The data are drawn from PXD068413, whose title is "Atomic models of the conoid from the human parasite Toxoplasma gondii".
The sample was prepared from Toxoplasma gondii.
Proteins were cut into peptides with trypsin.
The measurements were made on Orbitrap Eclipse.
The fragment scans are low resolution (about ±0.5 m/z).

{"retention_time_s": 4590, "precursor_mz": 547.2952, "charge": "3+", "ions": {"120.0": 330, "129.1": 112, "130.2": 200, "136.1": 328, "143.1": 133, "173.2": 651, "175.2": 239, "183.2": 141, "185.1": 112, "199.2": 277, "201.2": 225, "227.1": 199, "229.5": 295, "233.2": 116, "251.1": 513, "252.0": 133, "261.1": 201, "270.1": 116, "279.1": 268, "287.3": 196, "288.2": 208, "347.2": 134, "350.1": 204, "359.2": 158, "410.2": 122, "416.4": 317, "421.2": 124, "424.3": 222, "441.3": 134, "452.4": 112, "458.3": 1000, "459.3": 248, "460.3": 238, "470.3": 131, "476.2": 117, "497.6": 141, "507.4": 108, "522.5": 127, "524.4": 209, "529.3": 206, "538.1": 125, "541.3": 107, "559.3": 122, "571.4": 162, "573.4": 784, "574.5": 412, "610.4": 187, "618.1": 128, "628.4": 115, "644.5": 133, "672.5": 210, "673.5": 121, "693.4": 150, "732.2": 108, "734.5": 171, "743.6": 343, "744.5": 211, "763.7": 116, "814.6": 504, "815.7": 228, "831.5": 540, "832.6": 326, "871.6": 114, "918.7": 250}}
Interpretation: SLSSIAYSPYIPSVR
Certainty: high, 99%
Runners-up: none found
Modifications: none
Mass error: +1.2 ppm
Bonds covered: 9 of 14
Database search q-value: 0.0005
Taxon: Toxoplasma gondii
Precursor neutral mass: 1638.864 Da
Order taken from the database: S1-L2, S4-A6, P12-V14
Peak labels: 136.1 imm(Y), 173.2 a2, 175.2 y1, 183.2 b2-H2O, 201.2 b2, 288.2 b3, 347.2 a4, 416.4 y7++, 441.3 y4-NH3, 458.3 y4, 459.3 y4 M+1, 470.3 b5-H2O, 559.3 b6, 571.4 y5, 734.5 y6, 831.5 y7, 832.6 y7 M+1, 918.7 y8